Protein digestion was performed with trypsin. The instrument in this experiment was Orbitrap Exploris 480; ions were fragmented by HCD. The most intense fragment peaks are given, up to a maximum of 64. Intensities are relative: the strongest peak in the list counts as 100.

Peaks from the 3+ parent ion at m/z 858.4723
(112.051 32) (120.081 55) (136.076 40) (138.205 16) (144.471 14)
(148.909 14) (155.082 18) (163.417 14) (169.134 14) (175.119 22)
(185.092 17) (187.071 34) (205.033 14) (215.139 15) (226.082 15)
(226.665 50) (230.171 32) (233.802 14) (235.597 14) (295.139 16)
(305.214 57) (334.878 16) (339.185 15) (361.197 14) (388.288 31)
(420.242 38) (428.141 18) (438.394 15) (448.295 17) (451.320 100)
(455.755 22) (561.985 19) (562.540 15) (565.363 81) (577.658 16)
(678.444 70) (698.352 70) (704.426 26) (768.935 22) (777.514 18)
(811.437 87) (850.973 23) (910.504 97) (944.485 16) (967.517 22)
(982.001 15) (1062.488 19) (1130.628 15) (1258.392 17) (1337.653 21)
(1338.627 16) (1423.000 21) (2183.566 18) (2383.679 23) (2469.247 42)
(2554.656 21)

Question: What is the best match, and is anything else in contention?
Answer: (+304.21)-N(+0.98)MFLVGEGDSVITQVLNK(+304.21) 0.99

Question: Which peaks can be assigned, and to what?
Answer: 120.081 Imm-F; 187.071 int. GE; 215.139 int. IT; 305.214 cleaved tag; 420.242 b1+; 451.320 y1+; 565.363 y2+; 678.444 y3+; 698.352 b3+; 777.514 y4+; 811.437 b4+; 910.504 b5+; 967.517 b6+; 1338.627 b10-NH3+

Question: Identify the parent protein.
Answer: PC4 and SFRS1-interacting protein (PSIP1, O75475), residues 425 to 442.

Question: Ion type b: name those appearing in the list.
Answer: b1, b3, b4, b5 and b6.

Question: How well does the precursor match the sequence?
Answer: Since the calculated m/z is 858.4762, the error works out to -4.5 ppm.

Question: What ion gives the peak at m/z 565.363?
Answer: m/z 565.363 is labelled y2+, which refers to the last 2 residues (NK), charge 1+.